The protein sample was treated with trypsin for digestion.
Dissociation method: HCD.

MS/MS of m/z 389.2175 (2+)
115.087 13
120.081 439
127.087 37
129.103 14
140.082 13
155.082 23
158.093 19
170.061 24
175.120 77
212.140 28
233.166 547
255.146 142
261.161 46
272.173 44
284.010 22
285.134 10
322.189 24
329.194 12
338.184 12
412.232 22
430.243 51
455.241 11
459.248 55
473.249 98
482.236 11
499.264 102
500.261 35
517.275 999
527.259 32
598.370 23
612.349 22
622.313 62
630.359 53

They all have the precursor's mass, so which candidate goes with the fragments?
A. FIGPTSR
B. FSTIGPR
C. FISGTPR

Option C: FISGTPR.

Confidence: confident, 99%
Peak annotations:
ion	m/z
immonium F	120.081
y1-NH3	158.093
y1	175.120
a2	233.166
y2-NH3	255.146
b2	261.161
y2	272.173
y4-H2O	412.232
y4	430.243
y5-H2O	499.264
y5	517.275
y6-H2O	612.349
y6	630.359